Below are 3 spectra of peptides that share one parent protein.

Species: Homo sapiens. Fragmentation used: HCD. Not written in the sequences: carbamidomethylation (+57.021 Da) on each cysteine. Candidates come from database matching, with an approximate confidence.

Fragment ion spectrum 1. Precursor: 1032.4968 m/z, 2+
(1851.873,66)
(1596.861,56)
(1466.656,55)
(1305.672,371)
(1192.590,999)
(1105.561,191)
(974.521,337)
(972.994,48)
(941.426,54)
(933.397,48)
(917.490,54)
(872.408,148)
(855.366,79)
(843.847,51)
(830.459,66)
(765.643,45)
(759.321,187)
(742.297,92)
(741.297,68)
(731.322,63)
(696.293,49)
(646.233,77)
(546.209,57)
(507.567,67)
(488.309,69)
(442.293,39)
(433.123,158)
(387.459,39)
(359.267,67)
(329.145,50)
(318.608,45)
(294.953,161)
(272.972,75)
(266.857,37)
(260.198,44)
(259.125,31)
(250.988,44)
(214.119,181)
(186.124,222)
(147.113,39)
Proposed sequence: NVDSDDLISMGSNDIEVLK
Posterior probability: 99%
Fragment annotation:
y11 1192.590
y12 1305.672
y9 974.521
a2 186.124
y10 1105.561
b7 759.321
b2 214.119
int. DSDD 433.123
b8 872.408
b7-NH3 742.297
b8-NH3 855.366
b6 646.233
y4 488.309
b7-H2O 741.297
y3 359.267
y7 830.459
a7 731.322
y8 917.490
b9-H2O 941.426
b3 329.145
y2 260.198
y1 147.113

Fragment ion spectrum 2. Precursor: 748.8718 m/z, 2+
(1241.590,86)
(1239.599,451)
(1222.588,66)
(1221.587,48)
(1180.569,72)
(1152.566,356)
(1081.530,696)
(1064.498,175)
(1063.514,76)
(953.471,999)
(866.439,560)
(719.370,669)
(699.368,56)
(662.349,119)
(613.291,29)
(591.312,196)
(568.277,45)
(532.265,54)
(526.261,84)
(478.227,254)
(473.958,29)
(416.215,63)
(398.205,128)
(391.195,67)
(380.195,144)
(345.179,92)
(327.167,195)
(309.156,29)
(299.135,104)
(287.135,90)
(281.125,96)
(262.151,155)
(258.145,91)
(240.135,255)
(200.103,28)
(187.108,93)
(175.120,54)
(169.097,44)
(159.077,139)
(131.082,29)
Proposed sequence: ASVSAQSFGALSESR
Posterior probability: 99%
Fragment annotation:
y9 953.471
y10 1081.530
y7 719.370
y8 866.439
y12 1239.599
y11 1152.566
b3-H2O 240.135
y4 478.227
y5 591.312
b4-H2O 327.167
y10-NH3 1064.498
y2 262.151
b2 159.077
b5-H2O 398.205
y6 662.349
int. SV 187.108
b4 345.179
b3 258.145
int. SAQ 287.135
b6-H2O 526.261
y10-H2O 1063.514
y3 391.195
y12-H2O M+1 1222.588
b5 416.215
y1 175.120
y10-H2O++ 532.265
y12-H2O 1221.587
y11-NH3++ 568.277
int. SV-H2O 169.097
a2 131.082
b7-H2O 613.291
int. AQ 200.103

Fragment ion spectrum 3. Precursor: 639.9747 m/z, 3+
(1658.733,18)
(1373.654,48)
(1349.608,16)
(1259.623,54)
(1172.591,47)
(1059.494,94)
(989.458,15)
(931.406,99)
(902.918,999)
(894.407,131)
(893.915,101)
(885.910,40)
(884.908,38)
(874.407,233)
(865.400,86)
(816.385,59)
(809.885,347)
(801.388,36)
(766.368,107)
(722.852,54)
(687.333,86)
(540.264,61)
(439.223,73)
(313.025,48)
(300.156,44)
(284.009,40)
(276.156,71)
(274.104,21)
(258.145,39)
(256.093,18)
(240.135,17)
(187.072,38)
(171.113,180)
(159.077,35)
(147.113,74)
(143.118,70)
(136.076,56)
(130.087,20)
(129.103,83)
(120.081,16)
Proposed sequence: IGESSANSLKDEFTYEK
Posterior probability: 99%
Fragment annotation:
y16++ 902.918
y14++ 809.885
y15++ 874.407
b2 171.113
y16-NH3++ 894.407
y13++ 766.368
y16-H2O++ 893.915
y7 931.406
y8 1059.494
y5 687.333
y15-H2O++ 865.400
y1-H2O 129.103
y1 147.113
y3 439.223
y2 276.156
a2 143.118
y4 540.264
y6 816.385
imm(Y) 136.076
y10 1259.623
y12++ 722.852
y11 1373.654
y9 1172.591
b3 300.156
y2-H2O 258.145
int. GE 187.072
int. SA 159.077
int. GES 274.104
y1-NH3 130.087
int. GES-H2O 256.093
imm(F) 120.081

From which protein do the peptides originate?
E3 ubiquitin-protein ligase RNF13 (RNF13, O43567).

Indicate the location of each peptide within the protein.
NVDSDDLISMGSNDIEVLK (123-141), IGESSANSLKDEFTYEK (150-166), ASVSAQSFGALSESR (316-330).

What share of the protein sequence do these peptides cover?
The coverage comes to 51 of 381 residues, or 13%.